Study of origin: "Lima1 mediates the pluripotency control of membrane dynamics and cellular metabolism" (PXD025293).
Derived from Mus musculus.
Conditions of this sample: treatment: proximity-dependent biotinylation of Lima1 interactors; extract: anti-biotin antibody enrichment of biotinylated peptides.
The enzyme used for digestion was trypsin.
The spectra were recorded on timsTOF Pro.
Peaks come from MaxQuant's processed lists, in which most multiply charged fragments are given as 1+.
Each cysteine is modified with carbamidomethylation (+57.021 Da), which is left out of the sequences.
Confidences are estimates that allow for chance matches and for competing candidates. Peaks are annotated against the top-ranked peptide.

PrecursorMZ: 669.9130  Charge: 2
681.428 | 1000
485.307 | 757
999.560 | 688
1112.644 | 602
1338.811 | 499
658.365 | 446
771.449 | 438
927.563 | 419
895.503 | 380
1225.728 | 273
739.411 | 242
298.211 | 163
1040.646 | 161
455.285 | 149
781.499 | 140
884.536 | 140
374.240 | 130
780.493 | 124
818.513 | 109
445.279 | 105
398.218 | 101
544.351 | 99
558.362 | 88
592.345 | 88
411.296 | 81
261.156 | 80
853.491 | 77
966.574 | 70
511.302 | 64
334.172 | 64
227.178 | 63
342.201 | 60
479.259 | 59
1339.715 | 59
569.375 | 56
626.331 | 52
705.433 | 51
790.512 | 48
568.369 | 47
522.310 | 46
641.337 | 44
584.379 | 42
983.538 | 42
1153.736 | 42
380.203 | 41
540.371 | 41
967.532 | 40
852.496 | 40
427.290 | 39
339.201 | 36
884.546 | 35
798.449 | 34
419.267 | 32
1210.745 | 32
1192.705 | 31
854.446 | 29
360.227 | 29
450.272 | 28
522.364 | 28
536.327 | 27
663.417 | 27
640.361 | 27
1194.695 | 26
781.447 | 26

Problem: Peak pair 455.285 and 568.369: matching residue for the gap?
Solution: That is a gap of 113.084, so it matches leucine or isoleucine (L/I) (residue mass 113.084).

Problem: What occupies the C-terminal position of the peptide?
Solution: K, that is, lysine.

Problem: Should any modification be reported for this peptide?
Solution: Nope.

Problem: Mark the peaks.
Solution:
ion	m/z
y(2) +NK	261.156
y(3) +L	374.240
y(5) +HF	658.365
y(6) +I	771.449
y(7) +I	884.536
y(8) +D	999.560
y(9) +I	1112.644
y(10) +L	1225.728
b(2) +LL	227.178
b(4) +ID	455.285
b(5) +I	568.369
b(7) +IH	818.513
b(10) +FLN	1192.705
y(5)-NH3	641.337
a(4)	427.290
a(5)	540.371
a(7)	790.512
precursor	1338.811
int LID	342.201
int IHF	398.218
int DIIH	479.259
int IIHF	511.302

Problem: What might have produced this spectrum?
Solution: LLIDIIHFLNK 99%

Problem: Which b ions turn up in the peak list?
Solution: b2, b4, b5, b7 and b10.

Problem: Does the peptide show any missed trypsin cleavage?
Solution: Zero.

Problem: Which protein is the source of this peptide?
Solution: Rotatin (Rttn, Q8R4Y8), residues 1144 to 1154.

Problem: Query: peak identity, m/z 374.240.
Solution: That's y(3) at m/z 374.240, in other words the last 3 residues (LNK), charge 1+.